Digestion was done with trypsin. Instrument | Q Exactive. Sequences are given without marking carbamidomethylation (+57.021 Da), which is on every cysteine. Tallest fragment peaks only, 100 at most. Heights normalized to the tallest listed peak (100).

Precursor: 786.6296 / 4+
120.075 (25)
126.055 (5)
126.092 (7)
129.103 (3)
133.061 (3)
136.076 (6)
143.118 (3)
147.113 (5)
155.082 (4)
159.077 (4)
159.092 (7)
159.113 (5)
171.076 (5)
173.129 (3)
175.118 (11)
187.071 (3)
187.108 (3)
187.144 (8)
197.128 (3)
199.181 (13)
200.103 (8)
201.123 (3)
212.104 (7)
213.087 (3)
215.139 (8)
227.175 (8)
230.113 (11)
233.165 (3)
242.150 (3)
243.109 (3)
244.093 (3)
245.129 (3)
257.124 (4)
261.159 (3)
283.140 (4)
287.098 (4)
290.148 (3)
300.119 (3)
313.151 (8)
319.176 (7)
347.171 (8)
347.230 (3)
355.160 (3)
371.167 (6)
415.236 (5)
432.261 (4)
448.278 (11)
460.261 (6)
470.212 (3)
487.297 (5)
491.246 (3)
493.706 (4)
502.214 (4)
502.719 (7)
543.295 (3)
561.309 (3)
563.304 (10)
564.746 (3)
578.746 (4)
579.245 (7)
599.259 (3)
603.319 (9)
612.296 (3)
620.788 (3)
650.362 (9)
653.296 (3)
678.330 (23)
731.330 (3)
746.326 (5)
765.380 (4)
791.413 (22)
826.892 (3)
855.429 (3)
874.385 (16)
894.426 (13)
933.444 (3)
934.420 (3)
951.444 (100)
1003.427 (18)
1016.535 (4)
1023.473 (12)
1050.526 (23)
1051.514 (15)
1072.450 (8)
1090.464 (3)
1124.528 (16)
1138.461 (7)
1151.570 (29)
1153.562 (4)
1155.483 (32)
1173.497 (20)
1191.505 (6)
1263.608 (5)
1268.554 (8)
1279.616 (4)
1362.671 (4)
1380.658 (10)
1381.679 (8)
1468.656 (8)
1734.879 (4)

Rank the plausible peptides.
#1 GQFHEFQESTIGAAFLTQTVCLDDTTVK, probability 0.99

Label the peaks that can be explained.
147.11 = y1 | 347.23 = y3 | 448.28 = y4 | 563.30 = y5 | 678.33 = y6 | 791.41 = y7 | 951.44 = y8 | 1050.53 = y9 | 1151.57 = y10 | 1279.62 = y11 | 1380.66 = y12 | 470.21 = b4 | 599.26 = b5 | 746.33 = b6 | 874.39 = b7 | 1003.43 = b8 | 502.21 = b8²⁺ | 1090.46 = b9 | 1191.51 = b10 | 129.10 = y1-H2O | 933.44 = y8-H2O | 934.42 = y8-NH3 | 1362.67 = y12-H2O | 493.71 = b8-NH3²⁺ | 1072.45 = b9-H2O | 1173.50 = b10-H2O | 173.13 = int TV-CO | 187.14 = int TI-CO | 197.13 = int TI-H2O | 200.10 = int GAA | 201.12 = int TV | 212.10 = int TQ-H2O | 215.14 = int TI | 230.11 = int TQ | 233.17 = int FL-CO | 242.15 = int IGA | 261.16 = int FL | 290.15 = int AAF | 347.17 = int GAAF
Another precursor seems to contribute: SVNESLNNLFITEEDYQALR [z=3] - 175.12 = y1 | 187.11 = b2 | 487.30 = y4 | 650.36 = y5 | 894.43 = y7 | 1023.47 = y8 | 1124.53 = y9